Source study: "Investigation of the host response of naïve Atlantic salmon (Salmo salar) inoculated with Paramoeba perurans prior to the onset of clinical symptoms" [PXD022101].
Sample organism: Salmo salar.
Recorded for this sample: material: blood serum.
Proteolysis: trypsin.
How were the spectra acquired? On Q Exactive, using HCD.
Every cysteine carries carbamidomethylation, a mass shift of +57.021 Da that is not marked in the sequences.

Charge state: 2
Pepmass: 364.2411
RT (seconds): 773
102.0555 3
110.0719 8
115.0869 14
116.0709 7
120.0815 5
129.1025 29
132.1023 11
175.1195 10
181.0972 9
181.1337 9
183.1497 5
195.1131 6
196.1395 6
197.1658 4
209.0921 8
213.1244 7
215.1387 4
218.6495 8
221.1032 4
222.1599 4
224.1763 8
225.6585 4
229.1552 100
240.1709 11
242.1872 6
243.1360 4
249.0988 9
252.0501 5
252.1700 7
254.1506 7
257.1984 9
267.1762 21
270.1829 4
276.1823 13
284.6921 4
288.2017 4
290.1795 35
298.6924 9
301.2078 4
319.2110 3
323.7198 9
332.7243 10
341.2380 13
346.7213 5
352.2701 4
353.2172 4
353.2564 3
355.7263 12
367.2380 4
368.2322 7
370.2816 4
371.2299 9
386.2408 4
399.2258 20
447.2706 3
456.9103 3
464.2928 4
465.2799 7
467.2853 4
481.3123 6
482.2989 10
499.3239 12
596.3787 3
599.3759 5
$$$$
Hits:
1. VIGTKPI, 80%
Precursor neutral mass: 726.468 Da
Peak identities: {"229.1552": "y2", "290.1795": "b6-17(2+)", "499.3239": "b5", "355.7263": "p-17(2+)", "132.1023": "y1", "482.2989": "b5-17", "371.2299": "b4", "298.6924": "b6(2+)", "252.1700": "b3-18", "242.1872": "a3", "481.3123": "b5-18", "270.1829": "b3", "353.2172": "b4-18", "596.3787": "b6"}